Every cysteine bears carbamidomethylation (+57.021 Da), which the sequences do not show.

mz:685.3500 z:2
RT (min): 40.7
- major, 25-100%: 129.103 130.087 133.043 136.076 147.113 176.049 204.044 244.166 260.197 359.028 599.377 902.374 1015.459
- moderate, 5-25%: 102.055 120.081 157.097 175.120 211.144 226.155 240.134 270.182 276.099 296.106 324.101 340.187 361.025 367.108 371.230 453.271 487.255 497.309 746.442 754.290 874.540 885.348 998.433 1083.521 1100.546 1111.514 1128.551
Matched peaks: {"y1 +K": 147.113, "y2 +L": 260.197, "y5 +PLE": 599.377, "y6 +F": 746.442, "y7 +K": 874.540, "b1 +[+43.0058]-C": 204.044, "b2 +Y": 367.108, "y1-H2O": 129.103, "y1-NH3": 130.087, "y3-H2O": 371.230, "b5-NH3": 754.290, "a1": 176.049, "int(PLE)": 340.187, "int(PLEL)": 453.271, "int(FPLE)": 487.255, "immonium E": 102.055, "immonium F": 120.081, "immonium C(cam)": 133.043, "immonium Y": 136.076}
Likeliest peptide: [+43.0058]-CYEKFPLELK [high]
Molecular formula: C63H96N14O18S | Theoretical neutral mass: 1368.6748 Da | Precursor error: +7.8 ppm | Intensity explained: 58% | Backbone bonds with an ion: 7 of 9 | Residues the ladder does not order: P6-E8

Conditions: Source organism: Homo sapiens. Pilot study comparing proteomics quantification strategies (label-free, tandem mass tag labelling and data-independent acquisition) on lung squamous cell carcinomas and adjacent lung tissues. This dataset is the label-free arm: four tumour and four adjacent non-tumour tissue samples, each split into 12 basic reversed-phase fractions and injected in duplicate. The sample: material: lung tissue; clinical group: lung squamous cell carcinoma tumor; method: label-free LC-MS/MS, Q Exactive, basic reversed-phase fractionation; fraction: bRPLC fraction 08. The proteins underwent trypsin digestion. Frag. method: HCD.